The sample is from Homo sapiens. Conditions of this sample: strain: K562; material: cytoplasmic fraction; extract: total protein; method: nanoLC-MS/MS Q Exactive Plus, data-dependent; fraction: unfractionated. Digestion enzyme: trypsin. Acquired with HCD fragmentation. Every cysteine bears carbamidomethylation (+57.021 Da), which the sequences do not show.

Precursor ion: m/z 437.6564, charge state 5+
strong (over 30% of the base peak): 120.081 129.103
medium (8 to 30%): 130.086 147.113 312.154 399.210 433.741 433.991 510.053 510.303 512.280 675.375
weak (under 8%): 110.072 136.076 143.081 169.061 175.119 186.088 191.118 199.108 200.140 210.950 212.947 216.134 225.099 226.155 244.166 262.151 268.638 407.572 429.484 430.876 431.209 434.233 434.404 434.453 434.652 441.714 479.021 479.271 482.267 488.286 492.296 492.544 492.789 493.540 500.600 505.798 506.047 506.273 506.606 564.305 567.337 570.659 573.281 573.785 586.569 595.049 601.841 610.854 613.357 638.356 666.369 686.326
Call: FAKKHNKKGLKKMQANNAK
Conf.: 0.60
Precursor neutral mass: 2183.246 Da
Fragment assignments:
ion	m/z
y1	147.113
y11++	601.841
y15+++	570.659
y16+++	613.357
y1-H2O	129.103
y1-NH3	130.086
y2-H2O	200.140
a2	191.118
immonium H	110.072
immonium F	120.081